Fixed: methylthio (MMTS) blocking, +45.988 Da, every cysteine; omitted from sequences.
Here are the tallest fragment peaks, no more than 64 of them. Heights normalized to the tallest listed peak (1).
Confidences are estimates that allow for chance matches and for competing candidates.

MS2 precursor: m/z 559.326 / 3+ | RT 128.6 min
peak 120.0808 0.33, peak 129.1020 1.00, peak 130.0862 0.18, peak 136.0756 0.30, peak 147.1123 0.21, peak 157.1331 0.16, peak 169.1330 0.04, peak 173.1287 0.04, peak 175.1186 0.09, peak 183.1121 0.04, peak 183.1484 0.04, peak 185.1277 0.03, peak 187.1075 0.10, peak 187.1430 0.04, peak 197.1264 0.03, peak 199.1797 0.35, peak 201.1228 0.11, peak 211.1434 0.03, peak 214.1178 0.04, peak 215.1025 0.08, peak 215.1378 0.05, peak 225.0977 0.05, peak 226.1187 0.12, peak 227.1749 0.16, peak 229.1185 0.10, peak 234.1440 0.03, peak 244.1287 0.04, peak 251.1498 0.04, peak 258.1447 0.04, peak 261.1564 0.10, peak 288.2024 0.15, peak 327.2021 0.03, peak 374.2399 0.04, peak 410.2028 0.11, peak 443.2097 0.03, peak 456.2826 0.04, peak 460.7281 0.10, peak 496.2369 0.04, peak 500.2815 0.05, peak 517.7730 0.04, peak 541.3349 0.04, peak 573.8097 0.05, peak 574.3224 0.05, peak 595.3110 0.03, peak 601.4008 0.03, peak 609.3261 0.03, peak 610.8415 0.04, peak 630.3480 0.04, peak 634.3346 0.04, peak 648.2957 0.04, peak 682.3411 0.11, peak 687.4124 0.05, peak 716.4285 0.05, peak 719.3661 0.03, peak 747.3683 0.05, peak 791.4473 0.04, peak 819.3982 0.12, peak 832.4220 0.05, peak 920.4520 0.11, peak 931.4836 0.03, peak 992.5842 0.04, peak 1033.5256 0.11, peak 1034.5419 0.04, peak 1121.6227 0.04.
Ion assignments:
| m/z | ion |
|---|---|
| 147.1123 | y1 |
| 261.1564 | y2 |
| 374.2399 | y3 |
| 601.4008 | y5 |
| 716.4285 | y6 |
| 992.5842 | y8 |
| 1121.6227 | y9 |
| 610.8415 | y10^2 |
| 456.2826 | b4 |
| 129.1020 | y1-18 |
| 130.0862 | y1-17 |
| 244.1287 | y2-17 |
| 136.0756 | imm(Y) |
Proposed peptide: LKDVVEYLDKVINK
Match probability: 0.99
Modified residues: none
Theoretical neutral mass: 1674.9556 Da
Share of listed intensity explained: 36%
Cleavages seen: 8 of 13
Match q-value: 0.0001
Protein match: 26S proteasome regulatory subunit RPN8 (RPN8, Q08723)
Protein's organism: Saccharomyces cerevisiae

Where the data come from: The sample was prepared from Saccharomyces cerevisiae. Digestion protease: trypsin. Analysis was carried out on Q Exactive.